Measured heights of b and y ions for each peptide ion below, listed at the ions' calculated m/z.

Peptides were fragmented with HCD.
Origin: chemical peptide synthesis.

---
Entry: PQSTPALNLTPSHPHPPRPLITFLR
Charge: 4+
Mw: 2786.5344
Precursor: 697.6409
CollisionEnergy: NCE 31
mz: [175.119,226.119,288.203,313.151,414.198,527.644,582.288,589.006,605.377,622.688,673.906,695.372,698.397,722.433,736.092,790.962,792.122,809.415,825.804,834.478,854.815,883.005,933.529,990.070,1047.092]
rel_int: [7,26,2,7,8,2,8,22,13,8,4,6,100,31,3,5,33,13,3,6,13,97,27,7,8]
annotation: ["y1","b2","y2","b3","b4","y13+++","b6","y15+++","y10++","y16+++","y11++","b7","y18+++","y12++","y19+++","y13++","y21+++","b8","y22+++","y14++","y23+++","y15++","y16++","y17++","y18++"]

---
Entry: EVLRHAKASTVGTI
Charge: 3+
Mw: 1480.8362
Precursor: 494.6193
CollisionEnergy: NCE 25
mz: [132.102,229.118,233.150,290.171,318.185,342.202,353.703,389.239,417.751,453.269,496.785,498.303,547.309,570.828,596.844,625.354,627.370,635.362,675.878,706.399,776.451,834.494,847.488,905.532,992.564]
rel_int: [64,3,27,7,1,1,1,2,3,2,2,3,8,1,49,59,5,4,100,7,1,1,1,1,1]
annotation: ["y1","b2","y2","y3","b5++","b3","b6++","y4","b7++","b8++","b9++","b4","b10++","y11++","b11++","b12++","y12++","b5","b13++","b6","y8","b7","y9","b8","b9"]

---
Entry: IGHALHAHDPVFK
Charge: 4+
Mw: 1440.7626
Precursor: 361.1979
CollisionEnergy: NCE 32
mz: [147.113,171.113,197.128,245.655,279.821,294.181,303.168,308.172,315.180,317.500,318.163,350.698,371.698,379.209,393.250,407.216,419.228,424.560,432.560,443.567,475.746,476.741,490.302,525.267,532.288,567.806,605.329,629.352,700.389,742.388,813.425,837.448,950.484,952.475]
rel_int: [62,5,28,18,3,100,1,14,3,2,7,1,14,21,13,9,7,8,1,6,14,33,60,2,2,6,10,5,9,12,10,1,2,2]
annotation: ["y1","b2","y3++","y4++","b8+++","y2","y5++","b3","b6++","y8+++","b9+++","b7++","y6++","b4","y3","y7++","b8++","y11+++","b12+++","y12+++","y8++","b9++","y4","b10++","y9++","y10++","y5","b6","b7","y6","y7","b8","y8","b9"]

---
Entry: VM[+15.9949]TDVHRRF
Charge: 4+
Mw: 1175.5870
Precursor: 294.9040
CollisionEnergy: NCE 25
mz: [166.086,238.810,239.648,247.111,308.177,310.835,357.712,415.225,465.749]
rel_int: [23,28,6,8,77,6,60,100,37]
annotation: ["y1","y5+++","y3++","b2","y4++","y7+++","y5++","y6++","y7++"]

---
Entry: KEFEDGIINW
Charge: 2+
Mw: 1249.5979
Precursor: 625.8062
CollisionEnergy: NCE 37
mz: [205.097,258.145,319.140,325.145,405.213,432.224,534.256,602.330,649.283,706.304,717.357,819.388,932.472,1046.515]
rel_int: [77,23,59,2,16,2,48,6,31,46,12,100,27,7]
annotation: ["y1","b2","y2","b5++","b3","y3","b4","y5","b5","b6","y6","b7","b8","b9"]

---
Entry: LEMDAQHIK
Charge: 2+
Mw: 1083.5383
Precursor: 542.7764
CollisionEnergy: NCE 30
mz: [147.113,243.134,260.197,298.679,356.193,374.174,397.256,421.713,486.234,489.201,596.352,711.378,825.356,842.419,938.440,971.461]
rel_int: [10,61,6,2,2,1,13,20,8,2,23,37,9,100,3,27]
annotation: ["y1","b2","y2","y5++","y6++","b3","y3","y7++","y8++","b4","y5","y6","b7","y7","b8","y8"]

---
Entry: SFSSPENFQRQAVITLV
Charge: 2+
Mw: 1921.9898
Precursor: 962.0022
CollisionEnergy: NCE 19
mz: [231.170,235.108,332.218,409.172,445.302,544.370,654.802,690.321,739.855,757.920,796.397,801.436,844.952,846.921,899.567,903.463,1024.437,1027.626,1180.538,1308.597,1379.634,1478.702,1514.833,1591.786]
rel_int: [17,6,20,4,24,6,2,22,85,18,87,3,6,100,5,47,3,5,5,4,8,33,16,25]
annotation: ["y2","b2","y3","b4","y4","y5","b11++","b12++","b13++","y13++","b14++","y14++","y15++","b15++","y8","b16++","b9","y9","b10","b11","b12","b13","y13","b14"]

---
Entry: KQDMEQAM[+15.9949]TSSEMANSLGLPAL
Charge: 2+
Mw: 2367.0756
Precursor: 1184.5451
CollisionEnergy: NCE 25
mz: [203.139,300.192,372.188,413.276,470.297,503.228,583.381,632.271,670.413,757.302,760.329,784.456,792.821,831.367,893.358,949.900,978.402,978.411,1034.953,1079.450,1118.998]
rel_int: [2,100,2,5,5,1,3,3,2,1,5,2,2,5,6,3,21,21,11,3,4]
annotation: ["y2","y3","b3","y4","y5","b4","y6","b5","y7","b13++","b6","y8","b14++","b7","b16++","b17++","b8","b18++","b19++","b9","b21++"]

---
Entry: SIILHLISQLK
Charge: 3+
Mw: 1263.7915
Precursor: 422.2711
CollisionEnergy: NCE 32
mz: [147.113,201.123,260.197,314.207,388.255,419.761,475.287,476.303,532.845,564.350,588.372,589.387,677.434,701.456,838.515,951.599]
rel_int: [17,19,13,2,4,100,26,25,15,2,41,12,3,53,24,4]
annotation: ["y1","b2","y2","b3","y3","y7++","y4","y8++","y9++","b5","y5","y10++","b6","y6","y7","y8"]

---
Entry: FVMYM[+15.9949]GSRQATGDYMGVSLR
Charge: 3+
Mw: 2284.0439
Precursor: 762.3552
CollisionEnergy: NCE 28
mz: [175.119,247.144,375.235,378.185,531.325,594.270,662.365,730.818,799.391,825.429,872.909,940.456,954.441,997.477,1019.961,1069.495,1098.525]
rel_int: [5,44,3,9,17,3,9,3,27,13,32,5,42,14,100,5,5]
annotation: ["y1","b2","y3","b3","y5","b10++","y6","b13++","y15++","y7","y16++","y8","y17++","y9","y18++","y19++","y10"]